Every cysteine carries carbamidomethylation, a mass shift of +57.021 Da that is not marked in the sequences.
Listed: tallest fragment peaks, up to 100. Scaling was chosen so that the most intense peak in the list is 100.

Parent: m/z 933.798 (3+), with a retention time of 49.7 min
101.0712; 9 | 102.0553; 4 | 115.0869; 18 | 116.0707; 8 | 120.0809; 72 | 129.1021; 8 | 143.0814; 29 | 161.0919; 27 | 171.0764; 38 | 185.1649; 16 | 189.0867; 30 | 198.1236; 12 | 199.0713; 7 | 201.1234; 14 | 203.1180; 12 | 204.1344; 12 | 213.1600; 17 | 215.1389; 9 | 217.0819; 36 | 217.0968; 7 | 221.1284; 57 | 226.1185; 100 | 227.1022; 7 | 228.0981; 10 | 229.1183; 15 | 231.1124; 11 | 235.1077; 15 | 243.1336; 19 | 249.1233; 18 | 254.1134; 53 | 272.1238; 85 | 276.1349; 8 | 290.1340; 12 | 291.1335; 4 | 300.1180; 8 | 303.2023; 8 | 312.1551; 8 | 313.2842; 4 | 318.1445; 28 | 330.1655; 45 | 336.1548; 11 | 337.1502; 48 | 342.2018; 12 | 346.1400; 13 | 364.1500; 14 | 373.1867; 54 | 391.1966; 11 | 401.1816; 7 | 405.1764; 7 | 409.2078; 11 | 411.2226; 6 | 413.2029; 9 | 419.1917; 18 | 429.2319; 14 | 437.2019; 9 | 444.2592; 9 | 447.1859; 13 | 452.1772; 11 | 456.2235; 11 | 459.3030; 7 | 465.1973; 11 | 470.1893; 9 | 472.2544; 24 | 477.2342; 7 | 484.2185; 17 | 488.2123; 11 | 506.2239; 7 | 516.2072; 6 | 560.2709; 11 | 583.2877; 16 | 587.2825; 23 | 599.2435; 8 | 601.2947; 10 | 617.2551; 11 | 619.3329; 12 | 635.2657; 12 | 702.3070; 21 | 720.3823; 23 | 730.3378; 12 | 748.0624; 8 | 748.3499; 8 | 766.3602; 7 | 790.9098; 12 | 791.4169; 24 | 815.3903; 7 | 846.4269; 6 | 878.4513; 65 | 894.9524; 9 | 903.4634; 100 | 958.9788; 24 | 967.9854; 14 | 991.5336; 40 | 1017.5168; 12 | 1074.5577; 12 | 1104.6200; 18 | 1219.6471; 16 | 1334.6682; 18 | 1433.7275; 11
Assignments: 204.1344 [y2 +GK], 303.2023 [y3 +V], 459.3030 [y4 +R], 619.3329 [y5 +C], 720.3823 [y6 +T], 791.4169 [y7 +A], 878.4513 [y8 +S], 991.5336 [y9 +I], 1104.6200 [y10 +I], 1219.6471 [y11 +D], 1334.6682 [y12 +D], 1433.7275 [y13 +V], 790.9098 [y14 2+ +F], 903.4634 [y16 2+ +PQ], 967.9854 [y17 2+ +E], 1017.5168 [y18 2+ +V], 189.0867 [b2 +TS], 290.1340 [b3 +T], 437.2019 [b4 +F], 766.3602 [b7 +SEL], 129.1021 [y1-H2O], 846.4269 [y15-NH3 2+], 894.9524 [y16-NH3 2+], 958.9788 [y17-H2O 2+], 171.0764 [b2-H2O], 272.1238 [b3-H2O], 419.1917 [b4-H2O], 506.2239 [b5-H2O], 635.2657 [b6-H2O], 748.3499 [b7-H2O], 161.0919 [a2], 409.2078 [a4], 185.1649 [int(LV-CO)], 198.1236 [int(PQ-CO)], 199.0713 [int(SE-H2O)], 201.1234 [int(IS)], 213.1600 [int(LV)], 215.1389 [int(EL-CO)], 217.0819 [int(SE)], 217.0968 [int(FS-H2O)], 221.1284 [int(TF-CO)], 226.1185 [int(PQ)], 227.1022 [int(EP)], 229.1183 [int(VE)], 231.1124 [int(TF-H2O)], 235.1077 [int(FS)], 243.1336 [int(EL)], 249.1233 [int(TF)], 276.1349 [int(QF)], 312.1551 [int(SEL-H2O)], 318.1445 [int(STF-H2O)], 330.1655 [int(SEL)], 336.1548 [int(STF)], 342.2018 [int(ELV)], 346.1400 [int(FSE-H2O)], 364.1500 [int(FSE)], 373.1867 [int(PQF)], 429.2319 [int(SELV)], 465.1973 [int(TFSE)], 472.2544 [int(PQFV)], 477.2342 [int(FSEL)], 587.2825 [int(PQFVD)], 702.3070 [int(PQFVDD)], 101.0712 [imm. Q], 102.0553 [imm. E], 120.0809 [imm. F]
Candidate sequences:
1. TSTFSELVEPQFVDDIISATCRVGK (0.99)
Formula: C122H195N31O42S
Calculated mass: 2798.3797 Da
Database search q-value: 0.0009
Order not shown by the fragments: T1-S2, S5-L7, P10-Q11, G24-K25

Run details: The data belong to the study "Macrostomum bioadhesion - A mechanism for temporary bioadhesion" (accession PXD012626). The biological material was derived from Macrostomum lignano. Recorded for this sample: strain: DV1; material: adhesive footprints. Digestion protease: trypsin. The peptide ions were fragmented by HCD; the mass spectrometer was Q Exactive.